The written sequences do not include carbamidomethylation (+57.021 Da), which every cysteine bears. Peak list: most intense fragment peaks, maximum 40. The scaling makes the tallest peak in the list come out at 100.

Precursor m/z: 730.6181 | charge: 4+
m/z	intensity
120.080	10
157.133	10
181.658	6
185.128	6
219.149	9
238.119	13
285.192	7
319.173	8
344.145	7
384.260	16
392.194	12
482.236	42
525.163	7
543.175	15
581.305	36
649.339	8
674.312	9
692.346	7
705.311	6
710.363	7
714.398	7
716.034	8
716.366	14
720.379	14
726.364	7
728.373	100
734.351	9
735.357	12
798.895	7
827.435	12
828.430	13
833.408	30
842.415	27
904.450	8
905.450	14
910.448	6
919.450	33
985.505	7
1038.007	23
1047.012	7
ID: ALAAGQHAPGVVSHQDGSPGPGTVFVYSGR
Conf.: 0.90
PTMs: none
Molecular formula: C128H195N39O40
Precursor error: +0.3 ppm
Backbone bonds with an ion: 12 of 29
Source protein: Phenolphthiocerol/phthiocerol polyketide synthase subunit B (ppsB, P9WQE5)
Protein's organism: Mycobacterium tuberculosis
Identified fragments: 319.173 (y3); 482.236 (y4); 581.305 (y5); 728.373 (y6); 827.435 (y7); 985.505 (y9); 185.128 (b2); 649.339 (b7); 720.379 (b8); 798.895 (b17++); 842.415 (b18++); 919.450 (b20++); 1047.012 (b23++); 710.363 (y6-H2O); 833.408 (b18-H2O++); 910.448 (b20-H2O++); 1038.007 (b23-H2O++); 157.133 (a2); 726.364 (p-NH3++++); 120.080 (imm(F))

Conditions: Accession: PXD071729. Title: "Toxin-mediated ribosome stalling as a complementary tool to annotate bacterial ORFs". Sampled organism(s): Mycobacterium tuberculosis H37Rv. enzyme=trypsin. Instrument for these spectra: Orbitrap Eclipse.